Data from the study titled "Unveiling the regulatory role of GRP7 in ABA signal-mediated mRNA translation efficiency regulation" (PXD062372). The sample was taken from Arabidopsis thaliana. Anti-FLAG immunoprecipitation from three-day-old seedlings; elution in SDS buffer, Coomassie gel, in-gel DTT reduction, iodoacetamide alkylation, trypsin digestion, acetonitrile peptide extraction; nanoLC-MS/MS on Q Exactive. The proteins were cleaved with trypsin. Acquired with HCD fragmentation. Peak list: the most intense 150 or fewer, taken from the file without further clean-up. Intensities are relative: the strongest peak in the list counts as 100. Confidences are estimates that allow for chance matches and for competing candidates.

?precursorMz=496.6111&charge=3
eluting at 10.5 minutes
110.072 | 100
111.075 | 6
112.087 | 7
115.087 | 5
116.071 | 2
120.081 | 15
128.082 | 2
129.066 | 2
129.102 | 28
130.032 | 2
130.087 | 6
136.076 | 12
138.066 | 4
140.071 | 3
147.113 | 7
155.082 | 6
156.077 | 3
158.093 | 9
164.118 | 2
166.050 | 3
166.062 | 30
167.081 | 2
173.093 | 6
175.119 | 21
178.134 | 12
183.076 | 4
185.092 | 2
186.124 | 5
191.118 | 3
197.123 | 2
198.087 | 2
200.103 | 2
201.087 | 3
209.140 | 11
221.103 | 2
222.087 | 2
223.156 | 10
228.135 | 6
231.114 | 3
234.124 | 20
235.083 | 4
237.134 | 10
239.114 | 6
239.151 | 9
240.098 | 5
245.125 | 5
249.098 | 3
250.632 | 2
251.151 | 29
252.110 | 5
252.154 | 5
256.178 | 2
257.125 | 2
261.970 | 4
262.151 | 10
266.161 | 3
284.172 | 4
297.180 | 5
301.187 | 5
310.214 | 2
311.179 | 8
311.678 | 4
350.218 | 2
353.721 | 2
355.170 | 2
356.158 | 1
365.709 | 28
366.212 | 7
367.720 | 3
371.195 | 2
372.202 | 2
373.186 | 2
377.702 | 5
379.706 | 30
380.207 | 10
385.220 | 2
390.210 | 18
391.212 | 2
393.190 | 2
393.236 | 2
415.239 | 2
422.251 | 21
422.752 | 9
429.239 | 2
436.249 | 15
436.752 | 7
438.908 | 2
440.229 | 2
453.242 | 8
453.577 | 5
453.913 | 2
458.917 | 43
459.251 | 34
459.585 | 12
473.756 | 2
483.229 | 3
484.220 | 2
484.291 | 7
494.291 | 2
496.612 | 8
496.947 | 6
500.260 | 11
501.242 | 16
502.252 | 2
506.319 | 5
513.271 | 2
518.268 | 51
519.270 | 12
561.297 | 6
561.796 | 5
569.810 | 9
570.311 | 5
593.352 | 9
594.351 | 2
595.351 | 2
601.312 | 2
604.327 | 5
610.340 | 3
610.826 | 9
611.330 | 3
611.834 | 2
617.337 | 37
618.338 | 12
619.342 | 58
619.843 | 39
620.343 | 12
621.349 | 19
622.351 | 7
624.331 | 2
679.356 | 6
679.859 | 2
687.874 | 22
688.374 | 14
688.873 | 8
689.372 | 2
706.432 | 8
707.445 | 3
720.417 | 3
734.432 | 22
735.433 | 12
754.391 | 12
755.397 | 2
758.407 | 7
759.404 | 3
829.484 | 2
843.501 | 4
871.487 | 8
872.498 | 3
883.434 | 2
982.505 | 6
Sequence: IHVRVEHVQQSR - 0.99
PTMs: none | Molecular formula: C63H106N24O18 | Calculated mass: 1486.8117 Da | Precursor mass error: -0.1 ppm | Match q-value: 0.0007 | Observed mass: 1486.811 Da
Matched peaks: Imm-H (110.072); Imm-H isotope (111.075); Imm-R-NH3 (112.087); y1-NH3 (158.093); y1 (175.119); HV-CO internal (209.140); a2 (223.156); VQ internal (228.135); HV internal (237.134); y2-NH3 (245.125); y4-H2O++ (250.632); b2 (251.151); b2 isotope (252.154); VR internal (256.178); QQ internal (257.125); y2 (262.151); b3 (350.218); b6++ (367.720); y3-H2O (372.202); y3-NH3 (373.186); y6++ (377.702); y9+++ (380.207); RVE internal (385.220); y3 (390.210); y3 isotope (391.212); HVR internal (393.236); b7++ (436.249); b7++ isotope (436.752); y11+++ (458.917); y11+++ isotope (459.251); y11+++ 2nd isotope (459.585); VRVE internal (484.291); precursor+++ (496.612); precursor+++ isotope (496.947); y4-H2O (500.260); y4-NH3 (501.242); b4 (506.319); y4 (518.268); y4 isotope (519.270); y9-NH3++ (561.297); y9-NH3++ isotope (561.796); y9++ (569.810); y9++ isotope (570.311); y10-H2O++ (610.340); y10-NH3++ (610.826); y10-NH3++ isotope (611.330); y10-NH3++ 2nd isotope (611.834); y5 (617.337); y5 isotope (618.338); y10++ (619.342); y10++ isotope (619.843); y10++ 2nd isotope (620.343); y11-NH3++ (679.356); y11-NH3++ isotope (679.859); y11++ (687.874); y11++ isotope (688.374); y11++ 2nd isotope (688.873); y11++ 3rd isotope (689.372); a6 (706.432); b6 (734.432); b6 isotope (735.433); y6 (754.391); y6 isotope (755.397); a7 (843.501); b7 (871.487); y7 (883.434); y8 (982.505)